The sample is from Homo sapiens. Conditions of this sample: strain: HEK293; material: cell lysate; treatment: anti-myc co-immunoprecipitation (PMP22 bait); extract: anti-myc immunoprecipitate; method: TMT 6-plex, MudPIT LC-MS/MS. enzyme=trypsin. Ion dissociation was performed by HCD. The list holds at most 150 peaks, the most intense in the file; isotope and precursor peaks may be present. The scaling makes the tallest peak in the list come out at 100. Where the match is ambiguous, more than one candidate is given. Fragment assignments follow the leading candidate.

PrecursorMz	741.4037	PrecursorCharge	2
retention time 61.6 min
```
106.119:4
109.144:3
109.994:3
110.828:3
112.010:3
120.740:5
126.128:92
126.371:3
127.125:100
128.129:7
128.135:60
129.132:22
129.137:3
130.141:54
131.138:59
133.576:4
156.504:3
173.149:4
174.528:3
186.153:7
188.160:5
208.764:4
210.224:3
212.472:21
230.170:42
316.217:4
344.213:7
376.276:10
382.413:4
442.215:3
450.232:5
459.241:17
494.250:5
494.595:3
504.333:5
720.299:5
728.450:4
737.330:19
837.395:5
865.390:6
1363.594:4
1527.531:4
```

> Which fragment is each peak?
376.276 y1+
504.333 y2+
344.213 b1+
459.241 b2+
737.330 b4+
865.390 b5+
728.450 y4-NH3+
442.215 b2-NH3+
720.299 b4-NH3+
316.217 a1+
837.395 a5+
230.170 tag ion
126.128 reporter ion
127.125 reporter ion
128.129 reporter ion
128.135 reporter ion
129.132 reporter ion
129.137 reporter ion
130.141 reporter ion
131.138 reporter ion

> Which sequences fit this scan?
[TMT6plex]-NDYDQLQK[TMT6plex]
Certainty: high, 99%

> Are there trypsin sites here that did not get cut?
It has none.

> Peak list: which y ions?
y1 and y2.

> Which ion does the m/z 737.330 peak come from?
The peak at m/z 737.330 is b4+: the first 4 residues (NDYD), charge 1+.

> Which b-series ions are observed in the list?
b1, b2, b4 and b5.